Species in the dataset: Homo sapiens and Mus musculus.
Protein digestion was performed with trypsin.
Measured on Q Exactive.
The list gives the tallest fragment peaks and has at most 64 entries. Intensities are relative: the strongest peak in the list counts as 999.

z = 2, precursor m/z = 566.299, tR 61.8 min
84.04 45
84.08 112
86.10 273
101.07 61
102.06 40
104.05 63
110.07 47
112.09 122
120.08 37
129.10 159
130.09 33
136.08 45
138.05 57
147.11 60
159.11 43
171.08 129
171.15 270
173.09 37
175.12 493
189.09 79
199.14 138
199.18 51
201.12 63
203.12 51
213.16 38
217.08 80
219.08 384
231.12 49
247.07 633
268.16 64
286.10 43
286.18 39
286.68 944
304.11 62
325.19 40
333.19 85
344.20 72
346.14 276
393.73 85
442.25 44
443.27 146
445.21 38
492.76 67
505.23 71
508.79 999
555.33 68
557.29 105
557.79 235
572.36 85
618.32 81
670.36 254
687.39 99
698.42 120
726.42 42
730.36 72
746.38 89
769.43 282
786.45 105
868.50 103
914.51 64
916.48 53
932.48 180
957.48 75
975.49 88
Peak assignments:
84.04,Q-NH3 immonium
86.10,L/I immonium
101.07,Q immonium
104.05,M immonium
112.09,R-NH3 immonium
171.15,internal-VV-CO
175.12,y1
199.14,internal-VV
203.12,internal-MV-CO
219.08,a2
231.12,internal-MV
247.07,b2
286.68,y4++
344.20,y5++
346.14,b3
393.73,y6++
442.25,y3-NH3
443.27,y7++
445.21,b4
508.79,y8++
555.33,y4-NH3
557.29,parent-H2O++
557.79,parent-NH3++
572.36,y4
670.36,y5-NH3
687.39,y5
769.43,y6-NH3
786.45,y6
868.50,y7-NH3
957.48,b8
ID: DMVVDIQRR, almost certain, 99%
Chemical formula: C46H82N16O15S; Calculated monoisotopic mass: 1130.5866 Da; Explained intensity: 74%; Bonds covered: 6 of 8; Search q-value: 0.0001; Protein match: Nuclear migration protein nudC (NUDC, Q9Y266); Position in protein: 197-205